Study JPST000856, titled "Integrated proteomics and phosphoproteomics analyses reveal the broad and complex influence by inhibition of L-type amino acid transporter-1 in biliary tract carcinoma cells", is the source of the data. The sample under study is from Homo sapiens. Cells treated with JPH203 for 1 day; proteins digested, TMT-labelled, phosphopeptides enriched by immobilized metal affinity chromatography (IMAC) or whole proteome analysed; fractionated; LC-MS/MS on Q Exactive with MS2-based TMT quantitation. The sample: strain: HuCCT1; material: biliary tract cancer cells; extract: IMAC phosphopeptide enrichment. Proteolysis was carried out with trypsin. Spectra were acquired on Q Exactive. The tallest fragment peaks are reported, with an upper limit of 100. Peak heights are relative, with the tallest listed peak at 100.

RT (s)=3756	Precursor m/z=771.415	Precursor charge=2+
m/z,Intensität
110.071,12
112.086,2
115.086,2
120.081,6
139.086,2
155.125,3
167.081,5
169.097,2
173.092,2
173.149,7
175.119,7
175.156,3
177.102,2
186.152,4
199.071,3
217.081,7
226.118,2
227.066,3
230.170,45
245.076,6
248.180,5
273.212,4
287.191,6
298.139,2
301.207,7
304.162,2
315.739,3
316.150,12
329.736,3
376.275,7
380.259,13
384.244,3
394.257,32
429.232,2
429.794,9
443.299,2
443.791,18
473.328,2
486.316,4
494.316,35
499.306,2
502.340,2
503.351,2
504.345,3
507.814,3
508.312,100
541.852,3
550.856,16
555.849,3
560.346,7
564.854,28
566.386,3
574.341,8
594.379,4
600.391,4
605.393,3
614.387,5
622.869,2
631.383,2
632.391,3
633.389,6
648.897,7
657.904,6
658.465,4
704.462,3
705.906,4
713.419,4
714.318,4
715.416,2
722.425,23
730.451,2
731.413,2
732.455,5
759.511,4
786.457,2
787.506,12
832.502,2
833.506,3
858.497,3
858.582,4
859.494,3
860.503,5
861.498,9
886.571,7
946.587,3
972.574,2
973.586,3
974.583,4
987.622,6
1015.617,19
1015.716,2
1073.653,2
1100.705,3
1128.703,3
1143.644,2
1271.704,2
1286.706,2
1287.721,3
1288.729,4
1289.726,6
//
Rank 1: [TMT6plex]-AK[TMT6plex]EVELVS[Phospho]E
Conf.: 99%
Mods: a TMT 6/10/11-plex tag on the N-terminus, a TMT 6/10/11-plex tag on K2 and phosphorylation on S8
Calculated mass: 1540.8155 Da
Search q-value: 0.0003
Taxon: Homo sapiens
Observed mass: 1540.815 Da
Assignments: b1 at 301.207, b2 at 658.465, b3 at 787.506, b4 at 886.571, b4^2 at 443.791, b5 at 1015.617, b5^2 at 508.312, b6 at 1128.703, b6^2 at 564.854, b7^2 at 614.387, y2-H3PO4 at 217.081, y3-H3PO4 at 316.150, y4-H3PO4 at 429.232, y8-H3PO4 at 1143.644, b5-H2O^2 at 499.306, b6-H2O^2 at 555.849, b8-H3PO4^2 at 648.897, a1 at 273.212, a3 at 759.511, a4 at 858.582, a5 at 987.622, a6 at 1100.705, p-H3PO4^2 at 722.425, int. K[TMT6plex]EVE at 715.416, whole tag at 230.170